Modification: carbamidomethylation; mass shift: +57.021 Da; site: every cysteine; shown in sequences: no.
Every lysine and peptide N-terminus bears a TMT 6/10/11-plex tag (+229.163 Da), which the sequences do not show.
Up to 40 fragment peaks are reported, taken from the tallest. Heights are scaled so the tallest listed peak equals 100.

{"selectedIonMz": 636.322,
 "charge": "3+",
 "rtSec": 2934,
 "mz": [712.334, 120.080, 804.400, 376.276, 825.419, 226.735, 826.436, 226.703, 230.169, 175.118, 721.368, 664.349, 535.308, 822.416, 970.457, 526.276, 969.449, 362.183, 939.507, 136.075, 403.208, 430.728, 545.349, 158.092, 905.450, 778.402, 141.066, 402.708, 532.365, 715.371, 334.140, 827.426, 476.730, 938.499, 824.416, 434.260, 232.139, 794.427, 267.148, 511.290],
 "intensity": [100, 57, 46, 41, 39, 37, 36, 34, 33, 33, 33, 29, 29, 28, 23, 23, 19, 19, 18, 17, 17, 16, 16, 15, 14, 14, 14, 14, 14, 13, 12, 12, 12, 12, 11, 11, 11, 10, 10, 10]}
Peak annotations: 175.118: y1 +R | 232.139: y2 +G | 526.276: y4 +FF | 712.334: y6 +GE | 825.419: y7 +I | 938.499: y8 +L | 434.260: b2 +GF | 535.308: b3 +T | 664.349: b4 +E | 721.368: b5 +G | 822.416: b6 +T | 969.449: b7 +M[Oxidation] | 158.092: y1-NH3 | 362.183: y3-NH3 | 804.400: b6-H2O | 905.450: b7-CH4SO | 794.427: a6 | 334.140: internal GEF | 120.080: immonium F | 230.169: cleaved tag | 826.436: y7 isotope | 827.426: y7 2nd isotope | 970.457: b7 isotope
Assignment: GFTEGTM[Oxidation]LIGEFFGR, probability 0.99
Modifications: oxidation on M7
Elemental formula: C84[13C]4H132N19[15N]O25S
Monoisotopic mass: 1905.9498 Da
Intensity explained: 68%
Cleavages seen: 11 of 14
Measured neutral mass: 1905.944 Da
Order not fixed by the main ion series: G1-F2, G10-E11

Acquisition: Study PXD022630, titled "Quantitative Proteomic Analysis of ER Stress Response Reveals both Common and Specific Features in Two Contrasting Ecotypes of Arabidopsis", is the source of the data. The sample originates from Arabidopsis thaliana. The sample: material: whole seedlings. Proteolytic enzyme: trypsin. Fragment spectra were generated by HCD and measured on Q Exactive.